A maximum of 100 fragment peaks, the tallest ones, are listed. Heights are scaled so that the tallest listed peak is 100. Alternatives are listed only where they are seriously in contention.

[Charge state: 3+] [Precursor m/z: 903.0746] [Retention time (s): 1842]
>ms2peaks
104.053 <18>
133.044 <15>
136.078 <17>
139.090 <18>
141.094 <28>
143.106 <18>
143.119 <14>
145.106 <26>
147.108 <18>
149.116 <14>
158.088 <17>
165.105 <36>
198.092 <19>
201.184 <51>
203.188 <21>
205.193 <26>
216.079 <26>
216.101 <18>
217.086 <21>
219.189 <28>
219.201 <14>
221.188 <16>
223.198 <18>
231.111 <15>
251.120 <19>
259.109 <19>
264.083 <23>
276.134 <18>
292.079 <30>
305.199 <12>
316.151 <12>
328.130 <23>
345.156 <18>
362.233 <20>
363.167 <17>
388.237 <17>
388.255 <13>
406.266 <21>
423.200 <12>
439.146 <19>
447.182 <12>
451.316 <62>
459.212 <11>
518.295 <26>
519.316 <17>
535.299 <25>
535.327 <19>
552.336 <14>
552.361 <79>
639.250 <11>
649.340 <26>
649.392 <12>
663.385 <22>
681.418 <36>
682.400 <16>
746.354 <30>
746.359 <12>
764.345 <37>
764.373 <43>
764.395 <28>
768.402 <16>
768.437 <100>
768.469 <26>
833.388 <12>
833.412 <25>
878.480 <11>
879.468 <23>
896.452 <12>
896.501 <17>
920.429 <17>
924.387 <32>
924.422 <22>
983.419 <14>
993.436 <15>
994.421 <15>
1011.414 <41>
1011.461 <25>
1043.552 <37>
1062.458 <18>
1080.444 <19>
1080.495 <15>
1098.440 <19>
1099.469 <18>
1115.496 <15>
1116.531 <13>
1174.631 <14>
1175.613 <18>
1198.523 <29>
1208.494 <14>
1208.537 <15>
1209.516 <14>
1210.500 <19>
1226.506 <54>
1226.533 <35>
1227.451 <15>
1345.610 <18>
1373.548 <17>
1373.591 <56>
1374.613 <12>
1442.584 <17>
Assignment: [+304.2054]-TENDC[+57.0215]SSQFC[+57.0215]MFQSETK[+304.2054], 99%
Monoisotopic mass: 2706.2185 Da
Precursor error: -6.1 ppm
Cleavages seen: 14 of 16
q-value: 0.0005
From protein: Serotransferrin (TF, A0ABI7XZV6)
Residues: 640-656
Species: Felis catus
Measured neutral mass: 2706.202 Da
Residues the ladder does not order: S6-Q8
Fragment annotation:
mz,ion
768.437,y4
552.361,y2
451.316,y1
1373.591,b9
764.373,b4
1043.552,y6
681.418,y3
1226.533,b8
924.387,b5
1198.523,a8
649.340,b3
535.299,b2
879.468,y5-17
406.266,b1
439.146,internal FC[+57.0215]M
1080.444,b7-18
104.053,imm. M
345.156,internal SQF-18
363.167,internal SQF
896.501,y5
133.044,imm. C(cam)
993.436,b6-18
994.421,b6-17
1208.494,b8-18
1209.516,b8-17
1174.631,y7
746.359,b4-18
878.480,y5-18

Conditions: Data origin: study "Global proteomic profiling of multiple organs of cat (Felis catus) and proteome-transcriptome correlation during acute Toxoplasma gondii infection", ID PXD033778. Species of origin: Felis catus. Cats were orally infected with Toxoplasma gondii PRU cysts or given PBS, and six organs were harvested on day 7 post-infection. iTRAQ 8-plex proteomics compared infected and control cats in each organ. The sample: time: 7 days post-infection. For digestion, trypsin was used. Recorded on TripleTOF 5600.